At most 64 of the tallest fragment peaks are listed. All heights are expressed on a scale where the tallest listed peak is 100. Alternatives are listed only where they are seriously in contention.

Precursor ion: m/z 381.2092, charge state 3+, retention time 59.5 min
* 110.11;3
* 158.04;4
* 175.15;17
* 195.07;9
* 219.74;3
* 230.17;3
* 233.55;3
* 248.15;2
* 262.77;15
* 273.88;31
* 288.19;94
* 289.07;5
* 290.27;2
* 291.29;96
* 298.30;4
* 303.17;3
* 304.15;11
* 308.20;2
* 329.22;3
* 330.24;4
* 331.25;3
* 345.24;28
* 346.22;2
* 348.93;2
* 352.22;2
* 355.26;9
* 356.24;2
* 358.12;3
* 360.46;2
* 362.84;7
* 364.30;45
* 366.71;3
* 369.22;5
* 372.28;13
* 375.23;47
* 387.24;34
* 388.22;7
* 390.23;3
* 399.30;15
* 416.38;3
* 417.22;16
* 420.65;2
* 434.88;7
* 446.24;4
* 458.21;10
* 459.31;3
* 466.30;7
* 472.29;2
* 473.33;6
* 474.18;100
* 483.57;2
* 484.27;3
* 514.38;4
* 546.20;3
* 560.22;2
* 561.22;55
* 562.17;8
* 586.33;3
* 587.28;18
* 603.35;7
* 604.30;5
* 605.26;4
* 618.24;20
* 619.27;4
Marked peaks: y1 (175.15), y3 (387.24), y4 2+ (262.77), y5 2+ (291.29), y7 2+ (399.30), b1 (345.24), b2 (446.24), b3 (561.22), b4 (618.24), b7 2+ (484.27), precursor-H2O 3+ (375.23), imm(H) (110.11), y3 13C (388.22), b3 13C (562.17), b4 13C (619.27)
Proposed sequence: [TMT6plex]-DTDGHLVR
Posterior probability: 0.99
Chemical formula: C45[13C]4H81N14[15N]O16; Mass error: -2.8 ppm; Explained intensity: 42%; Bonds covered: 6 of 7; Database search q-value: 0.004; Protein: Na(+)/H(+) exchange regulatory cofactor NHE-RF3 (Pdzk1, Q9JJ40)

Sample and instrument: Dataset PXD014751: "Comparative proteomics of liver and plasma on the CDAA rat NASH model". The sample was prepared from Rattus norvegicus. Experimental condition: strain: Han Wistar (RjHan:WI); time: 12 weeks on diet; diet: CDAA and CSAA animals mixed in one TMT plex. Digestion: trypsin. Precursors were fragmented using CID; instrument: Orbitrap Fusion Lumos. MS2 resolution: low (0.5 m/z tolerance).